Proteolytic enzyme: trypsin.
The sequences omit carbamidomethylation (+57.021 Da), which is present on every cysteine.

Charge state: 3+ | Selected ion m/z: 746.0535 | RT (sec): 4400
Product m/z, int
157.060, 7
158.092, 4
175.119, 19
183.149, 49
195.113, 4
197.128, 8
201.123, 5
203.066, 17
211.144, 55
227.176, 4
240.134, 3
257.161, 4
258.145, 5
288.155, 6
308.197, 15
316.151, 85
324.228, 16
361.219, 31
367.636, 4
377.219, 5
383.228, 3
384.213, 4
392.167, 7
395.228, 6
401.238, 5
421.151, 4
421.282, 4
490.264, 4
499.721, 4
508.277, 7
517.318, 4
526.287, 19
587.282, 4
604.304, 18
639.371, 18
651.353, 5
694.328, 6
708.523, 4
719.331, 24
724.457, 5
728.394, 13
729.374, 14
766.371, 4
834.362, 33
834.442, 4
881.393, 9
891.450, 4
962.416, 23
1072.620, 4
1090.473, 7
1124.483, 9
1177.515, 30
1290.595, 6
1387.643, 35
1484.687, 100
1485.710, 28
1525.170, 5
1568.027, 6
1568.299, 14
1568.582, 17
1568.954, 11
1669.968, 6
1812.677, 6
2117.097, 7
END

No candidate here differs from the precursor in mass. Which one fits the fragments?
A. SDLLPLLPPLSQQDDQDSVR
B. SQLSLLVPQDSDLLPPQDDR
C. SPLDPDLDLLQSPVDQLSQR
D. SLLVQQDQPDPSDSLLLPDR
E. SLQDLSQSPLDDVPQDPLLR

Which one? A, SDLLPLLPPLSQQDDQDSVR.

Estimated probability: 0.99
Explained peaks: y1-NH3 = 158.092, y1 = 175.119, int LP-CO = 183.149, int PP = 195.113, int LS = 201.123, b2 = 203.066, int LP = 211.144, int LL = 227.176, y2-NH3 = 257.161, a3 = 288.155, int LPP = 308.197, b3 = 316.151, int LLP = 324.228, y3 = 361.219, int PPLS = 395.228, int PLLP = 421.282, b5-H2O = 508.277, b5 = 526.287, y5-NH3 = 587.282, y5 = 604.304, b6 = 639.371, y12 2+ = 694.328, y6 = 719.331, y7 = 834.362, y8 = 962.416, y9 = 1090.473, y10 = 1177.515, y11 = 1290.595, y12 = 1387.643, y13 = 1484.687